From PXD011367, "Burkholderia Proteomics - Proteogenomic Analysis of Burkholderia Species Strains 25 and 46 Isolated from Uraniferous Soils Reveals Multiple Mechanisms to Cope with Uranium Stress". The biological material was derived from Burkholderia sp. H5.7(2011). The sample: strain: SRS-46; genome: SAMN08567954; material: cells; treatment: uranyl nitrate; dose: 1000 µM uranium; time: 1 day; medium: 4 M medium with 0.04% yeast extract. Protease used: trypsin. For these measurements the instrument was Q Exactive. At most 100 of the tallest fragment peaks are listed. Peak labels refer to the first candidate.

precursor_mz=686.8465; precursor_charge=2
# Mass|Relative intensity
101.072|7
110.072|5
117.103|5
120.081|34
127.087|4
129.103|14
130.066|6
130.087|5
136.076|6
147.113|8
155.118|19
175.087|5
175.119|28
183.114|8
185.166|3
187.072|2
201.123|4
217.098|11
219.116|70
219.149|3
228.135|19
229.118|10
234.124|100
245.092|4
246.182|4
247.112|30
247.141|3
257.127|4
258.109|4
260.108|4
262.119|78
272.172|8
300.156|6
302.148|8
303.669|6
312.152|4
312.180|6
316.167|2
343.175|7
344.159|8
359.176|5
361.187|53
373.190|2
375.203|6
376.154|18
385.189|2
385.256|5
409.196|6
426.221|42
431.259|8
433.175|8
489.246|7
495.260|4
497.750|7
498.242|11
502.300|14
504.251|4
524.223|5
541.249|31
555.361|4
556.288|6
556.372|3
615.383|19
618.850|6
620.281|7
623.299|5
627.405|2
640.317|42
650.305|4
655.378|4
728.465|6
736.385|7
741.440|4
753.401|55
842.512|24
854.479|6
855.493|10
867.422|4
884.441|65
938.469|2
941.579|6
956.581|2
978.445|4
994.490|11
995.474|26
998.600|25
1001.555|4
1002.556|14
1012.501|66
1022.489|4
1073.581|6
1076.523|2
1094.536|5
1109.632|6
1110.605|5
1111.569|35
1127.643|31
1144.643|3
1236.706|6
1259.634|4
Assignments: [(175.119, "y1"), (312.180, "y2"), (426.221, "y3"), (541.249, "y4"), (640.317, "y5"), (753.401, "y6"), (884.441, "y7"), (1012.501, "y8"), (1111.569, "y9"), (556.288, "y9++"), (262.119, "b2"), (361.187, "b3"), (489.246, "b4"), (620.281, "b5"), (409.196, "y3-NH3"), (524.223, "y4-NH3"), (312.152, "y5-NH3++"), (867.422, "y7-NH3"), (994.490, "y8-H2O"), (995.474, "y8-NH3"), (497.750, "y8-H2O++"), (498.242, "y8-NH3++"), (1094.536, "y9-NH3"), (245.092, "b2-NH3"), (343.175, "b3-H2O"), (344.159, "b3-NH3"), (234.124, "a2"), (228.135, "internal VQ"), (260.108, "internal QM"), (359.176, "internal VQM"), (373.190, "internal QML"), (375.203, "internal FVQ"), (101.072, "Imm-Q"), (110.072, "Imm-H"), (120.081, "Imm-F")]
Possible identities:
#1 NFVQMLVDNHR (99%)
Mods: none
Chemical formula: C59H93N19O17S
Theoretical neutral mass: 1371.6718 Da
Explained intensity: 59%
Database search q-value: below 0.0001
Probable second peptide in the scan: M[Oxidation]VEGVNILANAVK (2+), giving y1 147.113, y2 246.182, b2 247.112, b3 376.154, y4 431.259, b4 433.175, y5 502.300, y6 615.383, y7 728.465, y8 842.512, y9 941.579, y10 998.600, y11 1127.643